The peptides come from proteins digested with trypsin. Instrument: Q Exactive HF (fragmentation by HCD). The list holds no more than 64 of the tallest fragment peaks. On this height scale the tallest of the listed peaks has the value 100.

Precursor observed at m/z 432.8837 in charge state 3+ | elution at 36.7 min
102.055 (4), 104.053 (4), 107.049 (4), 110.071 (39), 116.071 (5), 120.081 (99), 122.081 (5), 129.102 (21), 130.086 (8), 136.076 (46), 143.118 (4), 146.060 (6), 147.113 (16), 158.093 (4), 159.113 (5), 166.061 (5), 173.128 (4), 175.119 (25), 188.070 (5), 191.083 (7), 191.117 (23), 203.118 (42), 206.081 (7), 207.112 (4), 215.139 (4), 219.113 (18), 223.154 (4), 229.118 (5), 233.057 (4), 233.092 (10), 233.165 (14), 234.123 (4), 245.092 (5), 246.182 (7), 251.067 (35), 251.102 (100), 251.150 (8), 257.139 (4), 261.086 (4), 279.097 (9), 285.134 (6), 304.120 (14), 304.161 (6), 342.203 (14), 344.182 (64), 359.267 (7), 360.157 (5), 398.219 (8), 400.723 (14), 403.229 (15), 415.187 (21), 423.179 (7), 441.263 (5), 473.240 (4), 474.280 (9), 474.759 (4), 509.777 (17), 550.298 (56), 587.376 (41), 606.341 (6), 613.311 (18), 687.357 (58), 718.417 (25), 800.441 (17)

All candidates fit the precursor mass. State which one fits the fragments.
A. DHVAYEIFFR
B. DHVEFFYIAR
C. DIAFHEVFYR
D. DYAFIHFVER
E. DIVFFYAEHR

(D)
b and y ions matched: 2 for A, 2 for B, 2 for C, 10 for D and 2 for E.

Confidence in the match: secure, 99%
Fragment assignments: 175.12: y1, 304.16: y2, 403.23: y3, 550.30: y4, 687.36: y5, 344.18: y5++, 800.44: y6, 400.72: y6++, 509.78: y8++, 279.10: b2, 158.09: y1-NH3, 261.09: b2-H2O, 251.10: a2, 191.12: int(AF-CO), 219.11: int(AF), 223.15: int(IH-CO), 229.12: int(VE), 251.15: int(IH), 257.14: int(HF-CO), 285.13: int(HF), 398.22: int(FIH), 102.06: immonium E, 110.07: immonium H, 120.08: immonium F, 136.08: immonium Y